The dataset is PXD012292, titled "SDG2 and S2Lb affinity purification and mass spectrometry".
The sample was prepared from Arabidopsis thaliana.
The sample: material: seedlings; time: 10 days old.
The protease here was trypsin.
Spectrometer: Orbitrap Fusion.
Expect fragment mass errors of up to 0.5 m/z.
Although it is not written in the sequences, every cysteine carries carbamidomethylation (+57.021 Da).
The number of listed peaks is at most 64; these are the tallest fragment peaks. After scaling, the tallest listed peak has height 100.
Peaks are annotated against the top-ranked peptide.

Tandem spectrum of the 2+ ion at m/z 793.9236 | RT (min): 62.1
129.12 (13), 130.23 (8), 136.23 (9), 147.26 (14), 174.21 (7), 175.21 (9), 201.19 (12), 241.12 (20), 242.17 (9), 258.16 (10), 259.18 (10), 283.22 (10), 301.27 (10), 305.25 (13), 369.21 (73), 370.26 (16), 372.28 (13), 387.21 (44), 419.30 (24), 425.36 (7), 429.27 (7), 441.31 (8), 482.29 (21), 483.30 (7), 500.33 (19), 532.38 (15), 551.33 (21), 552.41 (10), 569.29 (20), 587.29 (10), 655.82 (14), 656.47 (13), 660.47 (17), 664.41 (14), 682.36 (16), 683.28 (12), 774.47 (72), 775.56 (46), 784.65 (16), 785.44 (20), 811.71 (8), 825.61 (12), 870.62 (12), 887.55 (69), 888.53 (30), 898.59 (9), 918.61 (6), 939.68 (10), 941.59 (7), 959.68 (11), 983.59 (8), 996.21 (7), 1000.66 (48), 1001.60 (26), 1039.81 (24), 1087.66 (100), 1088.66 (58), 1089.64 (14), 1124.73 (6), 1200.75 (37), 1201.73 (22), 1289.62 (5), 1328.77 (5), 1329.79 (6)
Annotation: 129.12 -> y1-18, 147.26 -> y1, 201.19 -> y2-17, 241.12 -> b2-18, 259.18 -> b2, 305.25 -> y3, 369.21 -> b3-18, 387.21 -> b3, 419.30 -> y4, 482.29 -> b4-18, 500.33 -> b4, 532.38 -> y5, 569.29 -> b5-18, 587.29 -> b5, 660.47 -> y6, 682.36 -> b6-18, 774.47 -> y7, 775.56 -> y7 isotope, 870.62 -> y8-17, 887.55 -> y8, 888.53 -> y8 isotope, 983.59 -> y9-17, 1000.66 -> y9, 1001.60 -> y9 isotope, 1087.66 -> y10, 1088.66 -> y10 isotope, 1200.75 -> y11, 1201.73 -> y11 isotope, 1328.77 -> y12
Top hit: EEQLSLINQLNSAK - very high
Chemical formula: C67H115N19O25
Calculated monoisotopic mass: 1585.8312 Da
Precursor error: +0.9 ppm
Bonds covered: 11 of 13
Measured neutral mass: 1585.833 Da
Order taken from the database: S12-A13